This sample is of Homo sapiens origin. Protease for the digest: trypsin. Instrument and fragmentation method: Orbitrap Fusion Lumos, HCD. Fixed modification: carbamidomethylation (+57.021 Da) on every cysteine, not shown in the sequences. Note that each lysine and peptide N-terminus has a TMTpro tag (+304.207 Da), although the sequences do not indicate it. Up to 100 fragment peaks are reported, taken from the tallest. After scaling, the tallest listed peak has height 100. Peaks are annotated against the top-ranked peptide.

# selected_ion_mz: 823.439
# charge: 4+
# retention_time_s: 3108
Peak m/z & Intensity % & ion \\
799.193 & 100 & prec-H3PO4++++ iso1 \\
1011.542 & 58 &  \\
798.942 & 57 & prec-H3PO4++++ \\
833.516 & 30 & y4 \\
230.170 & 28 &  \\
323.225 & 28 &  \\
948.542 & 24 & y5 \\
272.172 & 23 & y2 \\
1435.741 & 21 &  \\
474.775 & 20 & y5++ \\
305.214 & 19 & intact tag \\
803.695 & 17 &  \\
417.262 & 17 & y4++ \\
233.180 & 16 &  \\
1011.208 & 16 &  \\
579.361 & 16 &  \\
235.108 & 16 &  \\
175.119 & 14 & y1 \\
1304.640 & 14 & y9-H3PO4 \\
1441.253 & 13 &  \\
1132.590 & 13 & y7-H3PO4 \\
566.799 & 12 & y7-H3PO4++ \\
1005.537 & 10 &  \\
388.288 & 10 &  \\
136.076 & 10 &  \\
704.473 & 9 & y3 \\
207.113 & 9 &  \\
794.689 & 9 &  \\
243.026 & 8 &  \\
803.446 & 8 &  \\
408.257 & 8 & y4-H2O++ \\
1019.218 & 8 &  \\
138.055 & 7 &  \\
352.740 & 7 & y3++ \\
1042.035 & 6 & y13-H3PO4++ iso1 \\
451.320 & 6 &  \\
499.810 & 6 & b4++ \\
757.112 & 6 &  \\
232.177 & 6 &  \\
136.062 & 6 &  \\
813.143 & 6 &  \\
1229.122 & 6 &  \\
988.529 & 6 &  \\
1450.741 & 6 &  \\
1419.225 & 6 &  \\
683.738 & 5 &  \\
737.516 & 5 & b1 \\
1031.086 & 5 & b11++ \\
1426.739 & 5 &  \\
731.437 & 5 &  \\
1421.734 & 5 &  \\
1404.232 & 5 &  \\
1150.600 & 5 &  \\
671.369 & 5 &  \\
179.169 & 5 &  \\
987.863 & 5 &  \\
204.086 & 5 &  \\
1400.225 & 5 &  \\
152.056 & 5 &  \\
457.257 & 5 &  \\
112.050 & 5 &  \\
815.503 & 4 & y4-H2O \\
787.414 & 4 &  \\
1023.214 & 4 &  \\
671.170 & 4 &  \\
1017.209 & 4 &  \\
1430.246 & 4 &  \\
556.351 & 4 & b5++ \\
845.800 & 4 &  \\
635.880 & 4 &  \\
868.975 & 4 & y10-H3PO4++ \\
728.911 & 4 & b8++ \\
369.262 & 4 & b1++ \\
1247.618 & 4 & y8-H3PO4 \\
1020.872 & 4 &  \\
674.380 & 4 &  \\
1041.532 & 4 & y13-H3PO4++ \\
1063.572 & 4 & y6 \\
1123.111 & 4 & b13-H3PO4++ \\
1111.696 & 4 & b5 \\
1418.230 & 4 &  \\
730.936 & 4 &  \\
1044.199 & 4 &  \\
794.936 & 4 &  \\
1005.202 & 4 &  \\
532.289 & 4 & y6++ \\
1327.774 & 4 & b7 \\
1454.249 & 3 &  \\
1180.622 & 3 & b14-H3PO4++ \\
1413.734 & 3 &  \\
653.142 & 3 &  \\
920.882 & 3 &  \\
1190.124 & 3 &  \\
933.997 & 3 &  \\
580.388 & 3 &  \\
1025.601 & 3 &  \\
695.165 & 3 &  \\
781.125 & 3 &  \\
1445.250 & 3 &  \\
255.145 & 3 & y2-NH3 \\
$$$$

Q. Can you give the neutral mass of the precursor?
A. 3289.727 Da. Working: subtract the proton mass 1.00728 from the m/z, then multiply by 4.

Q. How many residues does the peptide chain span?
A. 18 amino acid residues.

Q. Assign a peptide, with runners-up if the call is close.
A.
* KSSSISEEKGDS(+79.97)DDEKPR - confident, 99%

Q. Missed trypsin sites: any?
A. 2; cleavage was missed after K1 and K9.

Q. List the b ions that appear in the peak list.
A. b1, b4, b5, b7, b8 and b11.